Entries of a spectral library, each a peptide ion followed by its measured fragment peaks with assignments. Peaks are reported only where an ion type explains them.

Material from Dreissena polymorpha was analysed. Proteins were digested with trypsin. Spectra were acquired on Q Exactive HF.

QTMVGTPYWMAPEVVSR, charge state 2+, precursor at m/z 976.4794
136.076   30 imm Y
159.091   114 imm W
175.119   88 y1
202.119   35 a2
212.103   141 b2-H2O
213.086   40 b2-NH3
227.103   32 internal PE
230.114   204 b2
233.095   41 internal TM
233.128   52 internal PY-CO
258.144   27 internal VGT
261.123   49 internal PY
262.152   43 y2
326.169   51 internal PEV
343.143   130 b3-H2O
344.124   65 b3-NH3
361.153   101 b3
361.219   40 y3
442.211   62 b4-H2O
443.192   47 b4-NH3
447.205   49 internal PYW
460.285   49 y4
499.232   29 b5-H2O
500.223   27 b5-NH3
578.241   32 internal PYWM
600.287   48 b6-H2O
601.271   30 b6-NH3
649.281   45 internal PYWMA
669.353   28 y6-NH3
686.384   269 y6
757.420   198 y7
888.462   226 y8
967.966   34 parent-NH3²⁺
1074.538   187 y9
1237.609   69 y10
1317.644   28 y11-NH3
1334.658   999 y11
1435.716   64 y12
1474.718   59 y13-H2O
1492.727   347 y13
1591.799   107 y14
1722.832   44 y15
Est. probability: 90%

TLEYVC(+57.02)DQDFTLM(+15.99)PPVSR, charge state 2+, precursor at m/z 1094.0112
169.097   23 internal VS-H2O
175.119   43 y1
187.108   21 internal VS
187.144   193 a2
197.128   20 b2-H2O
215.139   200 b2
243.135   25 internal LE
262.151   64 y2
265.118   40 internal EY-CO
276.065   31 internal C(+57.02)D
293.115   56 internal EY
326.171   21 b3-H2O
344.182   220 b3
359.118   18 internal DQD
392.183   25 internal EYV
404.121   29 internal C(+57.02)DQ
406.198   19 internal LEY
458.274   52 y4
479.253   45 a4
489.233   28 b4-H2O
507.246   101 b4
519.151   57 internal C(+57.02)DQD
537.315   31 y5-H2O
538.300   56 y5-NH3
555.325   999 y5
588.310   23 b5-H2O
606.317   33 b5
638.363   49 y6-CH4SO
702.364   147 y6
751.453   33 y7-CH4SO
815.450   66 y7
852.498   58 y8-CH4SO
916.499   92 y8
999.566   77 y9-CH4SO
1063.562   89 y9
1114.592   68 y10-CH4SO
1178.587   75 y10
1242.653   58 y11-CH4SO
1289.616   18 y11-NH3
1306.648   65 y11
1357.675   71 y12-CH4SO
1421.672   69 y12
1517.708   188 y13-CH4SO
1564.691   30 y13-NH3
1581.707   146 y13
1616.776   67 y14-CH4SO
1680.771   56 y14
Est. probability: 99%

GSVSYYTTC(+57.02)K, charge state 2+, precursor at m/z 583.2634
84.081   999 imm K-NH3
101.108   53 imm K
117.066   137 a2
127.051   50 b2-H2O
129.102   797 y1-H2O
130.087   135 y1-NH3
133.043   153 imm C(cam)
136.076   439 imm Y
145.061   74 b2
147.113   204 y1
159.113   165 internal SV-CO
187.107   149 internal SV
223.108   157 internal SY-CO
226.118   385 b3-H2O
244.128   53 b3
251.104   121 internal SY
262.085   59 internal TC(+57.02)
290.117   41 y2-NH3
307.143   577 y2
313.151   52 b4-H2O
408.190   393 y3
509.238   403 y4
672.302   479 y5
835.370   273 y6
922.399   498 y7
1021.463   46 y8
Est. probability: 99%